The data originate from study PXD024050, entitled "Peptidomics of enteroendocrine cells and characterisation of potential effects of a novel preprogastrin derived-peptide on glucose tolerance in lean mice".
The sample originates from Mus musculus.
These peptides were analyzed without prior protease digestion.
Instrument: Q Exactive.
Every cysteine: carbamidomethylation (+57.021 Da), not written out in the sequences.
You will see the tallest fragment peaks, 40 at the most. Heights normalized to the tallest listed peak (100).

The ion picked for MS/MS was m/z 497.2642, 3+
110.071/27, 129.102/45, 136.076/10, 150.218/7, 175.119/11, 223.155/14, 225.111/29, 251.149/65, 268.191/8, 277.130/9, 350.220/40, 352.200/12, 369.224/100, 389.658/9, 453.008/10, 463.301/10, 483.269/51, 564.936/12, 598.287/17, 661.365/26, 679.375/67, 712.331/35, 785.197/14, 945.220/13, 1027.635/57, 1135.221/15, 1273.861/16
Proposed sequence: HLVLTDVNDNPPR [99%]
Mods: none | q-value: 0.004 | Taxon: Mus musculus | Observed mass: 1488.771 Da | Order not shown by the fragments: H1-L2, T5-D6
Peak assignments: y3 = 369.22; b6 = 679.38; b2 = 251.15; y4 = 483.27; b3 = 350.22; y6 = 712.33; imm(H) = 110.07; b6-H2O = 661.37; y5 = 598.29; a2 = 223.16; y3-NH3 = 352.20; y1 = 175.12; b4 = 463.30